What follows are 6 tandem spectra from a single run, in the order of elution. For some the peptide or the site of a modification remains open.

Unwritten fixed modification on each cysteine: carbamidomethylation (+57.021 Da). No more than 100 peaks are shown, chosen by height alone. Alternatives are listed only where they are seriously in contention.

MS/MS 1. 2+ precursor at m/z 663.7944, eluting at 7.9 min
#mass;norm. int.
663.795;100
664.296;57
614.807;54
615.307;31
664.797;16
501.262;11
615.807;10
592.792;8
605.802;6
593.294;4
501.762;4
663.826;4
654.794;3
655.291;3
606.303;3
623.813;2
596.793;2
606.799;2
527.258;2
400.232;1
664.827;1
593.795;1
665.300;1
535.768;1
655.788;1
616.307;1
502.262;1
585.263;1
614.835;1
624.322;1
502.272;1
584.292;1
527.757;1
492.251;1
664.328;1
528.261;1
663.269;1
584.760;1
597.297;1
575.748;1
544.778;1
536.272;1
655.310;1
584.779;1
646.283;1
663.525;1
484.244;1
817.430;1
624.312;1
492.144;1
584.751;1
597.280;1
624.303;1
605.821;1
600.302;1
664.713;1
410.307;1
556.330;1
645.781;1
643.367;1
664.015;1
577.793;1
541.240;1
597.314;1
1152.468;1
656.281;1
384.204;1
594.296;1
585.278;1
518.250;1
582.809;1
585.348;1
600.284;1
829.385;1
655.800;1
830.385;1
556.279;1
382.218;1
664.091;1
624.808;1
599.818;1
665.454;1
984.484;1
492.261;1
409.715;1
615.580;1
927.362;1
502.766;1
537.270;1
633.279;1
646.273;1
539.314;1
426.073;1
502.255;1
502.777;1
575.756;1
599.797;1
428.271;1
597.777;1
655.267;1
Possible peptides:
#1 GTS(+79.97)PSSSSRPQR: weak
#2 GTSPSSSS(+79.97)RPQR: very weak
#3 GTSPSSS(+79.97)SRPQR: very weak
#4 GTSPS(+79.97)SSSRPQR: very weak
The fragments leave the site open.
Assigned peaks for the first candidate:
y3-H2O	382.218
y3	400.232
b5-H2O	492.144
y9-H2O^2	492.251
y9^2	501.262
y9^2 M+1	501.762
y9^2 M+2	502.262
y9^2 M+3	502.766
y10-H3PO4^2	535.768
y10-H3PO4^2 M+1	536.272
y4-NH3	539.314
y4	556.330
y10-H2O^2	575.748
y10^2	584.760
p-H3PO4^2	614.807
p-H3PO4^2 M+1	615.307
p-H3PO4^2 M+2	615.807
p-H3PO4^2 M+3	616.307
y5	643.367
p-H2O^2	654.794
p-H2O^2 M+1	655.291
p-H2O^2 M+2	655.788
p^2	663.795
y7	817.430
b9-H3PO4	829.385
b9-H3PO4 M+1	830.385
b9	927.362
y9-NH3	984.484
b11	1152.468

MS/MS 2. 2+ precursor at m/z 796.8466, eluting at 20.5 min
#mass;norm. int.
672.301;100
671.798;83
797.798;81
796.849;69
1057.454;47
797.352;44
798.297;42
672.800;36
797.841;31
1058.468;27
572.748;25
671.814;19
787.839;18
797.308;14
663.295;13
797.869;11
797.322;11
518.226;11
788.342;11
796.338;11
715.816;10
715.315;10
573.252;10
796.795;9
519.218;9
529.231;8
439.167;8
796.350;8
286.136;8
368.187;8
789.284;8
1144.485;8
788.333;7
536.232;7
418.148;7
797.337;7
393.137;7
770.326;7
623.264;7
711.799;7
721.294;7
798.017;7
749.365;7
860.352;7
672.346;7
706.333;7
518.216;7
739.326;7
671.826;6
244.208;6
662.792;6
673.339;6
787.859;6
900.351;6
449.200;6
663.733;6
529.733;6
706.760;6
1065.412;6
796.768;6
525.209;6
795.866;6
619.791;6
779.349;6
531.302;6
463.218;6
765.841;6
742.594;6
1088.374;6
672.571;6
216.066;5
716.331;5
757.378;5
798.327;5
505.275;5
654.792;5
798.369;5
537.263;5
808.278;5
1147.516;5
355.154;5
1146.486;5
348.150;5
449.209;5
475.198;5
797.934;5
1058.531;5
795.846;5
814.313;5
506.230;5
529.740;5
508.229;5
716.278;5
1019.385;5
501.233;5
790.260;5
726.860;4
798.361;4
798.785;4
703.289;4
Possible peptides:
#1 YSPTSPTY(+79.97)SPTSPK: moderate
#2 YSPTSPTYS(+79.97)PTSPK: very weak
The fragments leave the site open.
Assigned peaks for the first candidate:
int(SPT)	286.136
b3	348.150
b4	449.200
b5-H2O	518.226
y9^2	529.231
y9^2 M+1	529.733
b5	536.232
y10^2	572.748
y10^2 M+1	573.252
y11^2	623.264
y12-H2O^2	662.792
y12-NH3^2	663.295
y12^2	671.798
y12^2 M+1	672.301
y12^2 M+2	672.800
y13^2	715.315
y13^2 M+1	715.816
b7-H2O	716.331
p-H2O^2	787.839
p-H2O^2 M+1	788.342
p^2	796.849
y9	1057.454
y10	1144.485

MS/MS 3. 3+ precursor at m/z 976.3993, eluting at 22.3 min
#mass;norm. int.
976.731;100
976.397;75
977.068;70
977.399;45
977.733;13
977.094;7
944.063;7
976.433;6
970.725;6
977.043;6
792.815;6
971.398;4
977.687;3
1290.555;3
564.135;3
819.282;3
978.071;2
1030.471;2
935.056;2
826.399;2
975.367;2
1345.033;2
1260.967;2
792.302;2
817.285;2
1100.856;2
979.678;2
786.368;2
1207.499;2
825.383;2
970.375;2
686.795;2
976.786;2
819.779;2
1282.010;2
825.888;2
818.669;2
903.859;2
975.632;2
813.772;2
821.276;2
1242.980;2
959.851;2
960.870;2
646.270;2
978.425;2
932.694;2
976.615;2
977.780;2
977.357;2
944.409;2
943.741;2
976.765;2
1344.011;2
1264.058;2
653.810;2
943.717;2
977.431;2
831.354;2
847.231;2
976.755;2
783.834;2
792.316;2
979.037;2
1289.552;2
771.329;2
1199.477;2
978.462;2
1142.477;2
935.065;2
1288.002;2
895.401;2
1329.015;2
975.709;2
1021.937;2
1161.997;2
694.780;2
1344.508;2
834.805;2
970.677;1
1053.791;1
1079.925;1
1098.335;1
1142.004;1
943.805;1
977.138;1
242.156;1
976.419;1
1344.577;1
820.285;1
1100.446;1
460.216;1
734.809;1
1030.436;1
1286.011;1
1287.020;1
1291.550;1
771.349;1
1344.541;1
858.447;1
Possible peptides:
#1 LQDSSDPDTGSEEEGSSRLS(+79.97)PPHS(+79.97)PR: weak
#2 LQDSSDPDTGSEEEGSS(+79.97)RLS(+79.97)PPHSPR: very weak
#3 LQDSSDPDTGSEEEGS(+79.97)SRLS(+79.97)PPHSPR: very weak
#4 LQDSSDPDTGSEEEGSS(+79.97)RLSPPHS(+79.97)PR: very weak
The fragments leave the site open.
Assigned peaks for the first candidate:
b6	646.270
y13^2	783.834
y15-H2O^2	903.859
p-H3PO4^3	943.741
p-NH3^3	970.725
p^3	976.397
b20-H3PO4^2	1030.436
y23^2	1286.011

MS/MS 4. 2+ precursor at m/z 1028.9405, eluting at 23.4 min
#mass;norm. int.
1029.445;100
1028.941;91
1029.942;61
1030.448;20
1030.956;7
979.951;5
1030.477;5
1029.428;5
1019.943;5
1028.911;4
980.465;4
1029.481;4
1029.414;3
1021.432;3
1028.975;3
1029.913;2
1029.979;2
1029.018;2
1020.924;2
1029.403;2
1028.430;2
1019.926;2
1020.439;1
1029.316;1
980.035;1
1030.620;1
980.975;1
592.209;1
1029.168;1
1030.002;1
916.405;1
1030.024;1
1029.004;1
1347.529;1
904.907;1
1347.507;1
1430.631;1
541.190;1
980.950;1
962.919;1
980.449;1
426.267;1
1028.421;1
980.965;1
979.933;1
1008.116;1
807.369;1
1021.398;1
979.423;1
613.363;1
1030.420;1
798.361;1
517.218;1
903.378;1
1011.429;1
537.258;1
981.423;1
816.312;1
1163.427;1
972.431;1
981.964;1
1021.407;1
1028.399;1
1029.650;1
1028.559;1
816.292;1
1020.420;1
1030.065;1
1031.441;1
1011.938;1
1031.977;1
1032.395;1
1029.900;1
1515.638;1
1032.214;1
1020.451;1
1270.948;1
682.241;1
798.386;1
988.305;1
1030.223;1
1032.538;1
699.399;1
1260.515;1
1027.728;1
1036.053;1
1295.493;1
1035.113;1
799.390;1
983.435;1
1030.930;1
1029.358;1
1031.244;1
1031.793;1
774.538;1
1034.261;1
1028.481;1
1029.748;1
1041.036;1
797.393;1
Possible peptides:
#1 NHSDSSTSESEVSSVS(+79.97)PLK: strong
#2 NHSDSSTSESEVSS(+79.97)VSPLK: very weak
The fragments leave the site open.
Assigned peaks for the first candidate:
y4-H3PO4	426.267
b5	541.190
y7-H3PO4	699.399
y7	797.393
b8	816.312
y17^2	903.378
y18-H2O^2	962.919
p-H3PO4^2	979.951
p-H3PO4^2 M+1	980.449
p-H3PO4^2 M+2	980.950
p-H2O^2	1019.926
p-H2O^2 M+1	1020.420
p^2	1028.941
b10	1032.395
b12	1260.515
b13	1347.529
b15-H2O	1515.638

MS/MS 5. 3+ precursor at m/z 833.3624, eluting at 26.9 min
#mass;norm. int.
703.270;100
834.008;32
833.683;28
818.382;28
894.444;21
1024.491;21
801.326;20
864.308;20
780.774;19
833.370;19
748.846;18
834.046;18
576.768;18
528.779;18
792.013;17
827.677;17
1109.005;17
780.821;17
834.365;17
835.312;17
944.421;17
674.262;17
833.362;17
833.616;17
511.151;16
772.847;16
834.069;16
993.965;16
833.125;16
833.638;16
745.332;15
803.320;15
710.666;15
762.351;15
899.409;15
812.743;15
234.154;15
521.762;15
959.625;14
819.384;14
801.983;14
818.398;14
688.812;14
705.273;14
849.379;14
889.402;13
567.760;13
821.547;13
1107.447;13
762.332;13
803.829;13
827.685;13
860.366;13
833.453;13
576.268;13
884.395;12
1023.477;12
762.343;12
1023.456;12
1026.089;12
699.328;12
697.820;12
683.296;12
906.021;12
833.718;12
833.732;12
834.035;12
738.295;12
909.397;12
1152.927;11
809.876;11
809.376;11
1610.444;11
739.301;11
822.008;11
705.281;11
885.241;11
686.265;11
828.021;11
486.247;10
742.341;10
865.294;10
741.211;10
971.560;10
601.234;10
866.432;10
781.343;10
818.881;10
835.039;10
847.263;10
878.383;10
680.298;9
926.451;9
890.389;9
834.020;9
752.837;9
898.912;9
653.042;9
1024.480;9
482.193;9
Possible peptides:
#1 NETHAEVLEQQNELCPY(+79.97)ESK: strong
Assigned peaks:
b4	482.193
b10-NH3^2	567.760
b10^2	576.268
b10^2 M+1	576.768
y9-H2O^2	601.234
y10^2	674.262
b12-NH3^2	688.812
y5	703.270
y11^2	738.295
b13-H2O^2	752.837
b7	781.343
b14-H2O^2	809.376
b14-H2O^2 M+1	809.876
b14^2	818.382
b14^2 M+1	818.881
b14^2 M+2	819.384
p-NH3^3	827.677
a8	866.432
b15-H2O^2	889.402
b8	894.444
b9	1023.477
b9 M+1	1024.480

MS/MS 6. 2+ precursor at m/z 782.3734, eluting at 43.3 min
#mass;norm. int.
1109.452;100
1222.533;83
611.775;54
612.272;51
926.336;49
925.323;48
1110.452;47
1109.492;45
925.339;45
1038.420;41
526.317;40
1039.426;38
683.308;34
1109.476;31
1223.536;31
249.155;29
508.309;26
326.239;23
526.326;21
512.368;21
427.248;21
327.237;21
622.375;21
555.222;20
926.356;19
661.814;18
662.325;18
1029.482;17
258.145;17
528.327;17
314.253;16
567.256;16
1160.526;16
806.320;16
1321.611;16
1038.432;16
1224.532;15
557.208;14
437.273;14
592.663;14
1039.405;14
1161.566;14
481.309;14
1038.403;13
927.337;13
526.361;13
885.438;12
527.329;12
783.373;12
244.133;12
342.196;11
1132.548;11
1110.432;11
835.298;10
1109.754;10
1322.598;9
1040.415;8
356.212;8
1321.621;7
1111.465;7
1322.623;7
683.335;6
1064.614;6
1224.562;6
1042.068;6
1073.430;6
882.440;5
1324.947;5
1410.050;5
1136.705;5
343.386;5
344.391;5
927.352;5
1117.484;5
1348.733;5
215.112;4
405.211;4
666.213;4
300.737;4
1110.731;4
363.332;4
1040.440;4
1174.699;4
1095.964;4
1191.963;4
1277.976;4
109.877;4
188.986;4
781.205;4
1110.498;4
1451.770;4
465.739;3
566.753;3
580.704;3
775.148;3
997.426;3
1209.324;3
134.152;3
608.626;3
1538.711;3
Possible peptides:
#1 ELVLALY(+79.97)DYQEK: moderate
#2 ELVLALYDY(+79.97)QEK: very weak
The fragments leave the site open.
Assigned peaks for the first candidate:
y2-H2O	258.145
b3	342.196
b4-H2O	437.273
b5-H2O	508.309
b5	526.326
b5 M+1	527.329
y8^2	555.222
y9^2	611.775
y9^2 M+1	612.272
b7	882.440
y6	925.339
y6 M+1	926.336
y6 M+2	927.337
y7	1038.420
y7 M+1	1039.426
y8	1109.452
b9	1160.526
y9	1222.533
y9 M+1	1223.536
y9 M+2	1224.532
y10	1321.611
y10 M+1	1322.623

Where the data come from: The sample analysed here came from Homo sapiens. HEK293T cells expressing GFP-fused SRC kinase domain variants were compared with GFP-only control cells. Phosphopeptides were enriched and analysed by phosphoproteomics to study the effects of the variants. Experimental condition: strain: HEK293T; material: cell lysate; extract: TiO2 phosphopeptide enrichment. For digestion, trypsin was used.